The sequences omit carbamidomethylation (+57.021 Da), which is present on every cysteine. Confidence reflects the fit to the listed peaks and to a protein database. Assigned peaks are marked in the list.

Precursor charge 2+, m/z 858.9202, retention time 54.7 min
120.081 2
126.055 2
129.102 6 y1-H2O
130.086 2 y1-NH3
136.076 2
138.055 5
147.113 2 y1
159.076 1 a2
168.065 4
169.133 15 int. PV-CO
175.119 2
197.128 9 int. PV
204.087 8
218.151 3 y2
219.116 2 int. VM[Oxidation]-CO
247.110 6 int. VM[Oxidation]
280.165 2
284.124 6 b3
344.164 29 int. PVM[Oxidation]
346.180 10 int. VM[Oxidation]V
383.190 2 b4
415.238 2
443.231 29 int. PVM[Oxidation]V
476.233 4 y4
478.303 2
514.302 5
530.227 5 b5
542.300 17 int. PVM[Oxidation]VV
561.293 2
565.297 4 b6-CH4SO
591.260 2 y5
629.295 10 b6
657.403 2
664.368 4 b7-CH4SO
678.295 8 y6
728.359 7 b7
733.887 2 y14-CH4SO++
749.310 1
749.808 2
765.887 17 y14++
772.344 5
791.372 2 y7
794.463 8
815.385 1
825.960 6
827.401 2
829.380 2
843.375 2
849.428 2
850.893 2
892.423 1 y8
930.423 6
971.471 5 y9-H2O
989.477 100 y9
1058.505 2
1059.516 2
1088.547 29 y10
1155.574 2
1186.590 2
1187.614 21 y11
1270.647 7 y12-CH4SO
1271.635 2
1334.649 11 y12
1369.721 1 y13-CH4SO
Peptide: GEPVM[Oxidation]VVPTISDEEAK (prob. 0.99)
Modifications: oxidation on M5; Precursor mass error: -1.7 ppm; Share of listed intensity explained: 81%; Bonds covered: 13 of 15; Organism: Nasonia vitripennis; Residues the ladder does not order: G1-E2

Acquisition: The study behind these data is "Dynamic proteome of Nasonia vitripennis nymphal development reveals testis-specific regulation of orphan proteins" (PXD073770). The analysed material came from Nasonia vitripennis. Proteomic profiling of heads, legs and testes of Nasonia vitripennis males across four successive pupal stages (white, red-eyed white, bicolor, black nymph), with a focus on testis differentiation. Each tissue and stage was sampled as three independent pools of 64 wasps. Peptides were generated by digestion with trypsin. Spectra from Q Exactive HF.